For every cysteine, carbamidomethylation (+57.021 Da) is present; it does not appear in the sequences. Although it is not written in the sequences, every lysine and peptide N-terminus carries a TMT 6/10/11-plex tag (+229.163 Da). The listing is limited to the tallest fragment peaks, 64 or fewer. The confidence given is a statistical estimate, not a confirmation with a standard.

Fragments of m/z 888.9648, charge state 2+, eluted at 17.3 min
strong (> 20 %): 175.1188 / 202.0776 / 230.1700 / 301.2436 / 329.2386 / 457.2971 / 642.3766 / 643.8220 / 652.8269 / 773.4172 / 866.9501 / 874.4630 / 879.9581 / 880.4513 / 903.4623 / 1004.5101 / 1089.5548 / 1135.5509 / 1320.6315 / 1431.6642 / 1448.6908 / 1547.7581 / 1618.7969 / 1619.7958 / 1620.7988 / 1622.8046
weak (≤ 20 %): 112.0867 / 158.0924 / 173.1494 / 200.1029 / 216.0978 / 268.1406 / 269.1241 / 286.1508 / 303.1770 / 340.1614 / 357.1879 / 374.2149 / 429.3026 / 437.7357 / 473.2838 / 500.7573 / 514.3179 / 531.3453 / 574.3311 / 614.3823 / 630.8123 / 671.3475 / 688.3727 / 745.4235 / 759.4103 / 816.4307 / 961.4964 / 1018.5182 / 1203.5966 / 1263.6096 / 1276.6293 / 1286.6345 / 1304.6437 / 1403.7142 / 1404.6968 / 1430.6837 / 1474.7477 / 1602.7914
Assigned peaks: tag ion 230.1700, b1 329.2386, y14 1448.6908, p-NH3++ 880.4513, a1 301.2436, y13 1320.6315, b2 457.2971, y1 175.1188, b4 642.3766, y10 1004.5101, y11 1135.5509, p-H2O++ 879.9581, b5 773.4172, b6 874.4630, y9 903.4623, b9 1089.5548, y14-NH3 1431.6642, b3 514.3179, y3 374.2149, y8 816.4307, b10 1203.5966, b11 1304.6437, y12 1263.6096, y3-NH3 357.1879, b12 1403.7142, a4 614.3823, b7 961.4964, b8 1018.5182, y2-NH3 286.1508, b13 1474.7477, y14-H2O 1430.6837, a2 429.3026, y4 473.2838, a5 745.4235, y1-NH3 158.0924, AQ internal 200.1029, y5 574.3311, y2 303.1770, y6-NH3 671.3475, y6 688.3727, R-NH3 immonium 112.0867, NT internal 216.0978, b11-H2O 1286.6345, y7 759.4103
Candidate: VQGQMTSGANTVAQR
Estimated confidence: 0.99
Mods: only the fixed ones
Elemental formula: C69[13C]4H126N23[15N]O25S
Monoisotopic mass: 1775.9151 Da
Error: -0.0 ppm
Measured neutral mass: 1775.915 Da
Residues the ladder does not order: none

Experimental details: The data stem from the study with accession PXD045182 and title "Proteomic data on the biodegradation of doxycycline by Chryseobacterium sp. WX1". This one is from Chryseobacterium sp. P567. Recorded for this sample: strain: WX1; material: cells; time: 24 h; medium: doxycycline degradation medium. Proteins were subjected to digestion with trypsin. Acquisition: HCD on Orbitrap Exploris 480.